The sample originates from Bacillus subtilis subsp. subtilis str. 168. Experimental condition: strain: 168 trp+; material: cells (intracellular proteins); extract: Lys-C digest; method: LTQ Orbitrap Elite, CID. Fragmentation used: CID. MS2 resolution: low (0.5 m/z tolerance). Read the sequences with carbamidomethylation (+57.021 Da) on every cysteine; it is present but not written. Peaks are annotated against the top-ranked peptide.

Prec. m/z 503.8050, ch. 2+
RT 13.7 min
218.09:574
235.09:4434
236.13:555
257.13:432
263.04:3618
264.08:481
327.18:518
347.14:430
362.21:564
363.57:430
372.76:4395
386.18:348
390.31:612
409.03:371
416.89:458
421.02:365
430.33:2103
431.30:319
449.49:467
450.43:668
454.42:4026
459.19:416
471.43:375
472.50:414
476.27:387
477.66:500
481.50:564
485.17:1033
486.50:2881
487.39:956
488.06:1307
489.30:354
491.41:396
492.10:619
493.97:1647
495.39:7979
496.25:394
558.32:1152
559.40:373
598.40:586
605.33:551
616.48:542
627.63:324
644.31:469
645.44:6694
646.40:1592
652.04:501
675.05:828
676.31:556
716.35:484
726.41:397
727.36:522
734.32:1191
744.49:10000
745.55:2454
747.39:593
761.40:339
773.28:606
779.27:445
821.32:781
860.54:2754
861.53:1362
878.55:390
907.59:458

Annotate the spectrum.
487.39 (y4) | 558.32 (y5 +A) | 645.44 (y6 +S) | 744.49 (y7 +V) | 372.76 (y7(2+)) | 907.59 (y8 +Y) | 454.42 (y8(2+)) | 263.04 (b2 +VY) | 362.21 (b3 +V) | 676.31 (b6 +SAR) | 747.39 (b7 +A) | 860.54 (b8 +L) | 726.41 (y7-H2O) | 235.09 (a2) | 559.40 (y5 M+1) | 646.40 (y6 M+1) | 745.55 (y7 M+1) | 861.53 (b8 M+1)

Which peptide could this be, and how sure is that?
1. VYVSARALK (prob. 0.99)

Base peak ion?
The ion observed at m/z 744.49 is y7. It represents the last 7 residues (VSARALK), charge 1+.

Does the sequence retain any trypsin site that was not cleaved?
1 missed: after R6.

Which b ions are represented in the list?
b2, b3, b6, b7 and b8.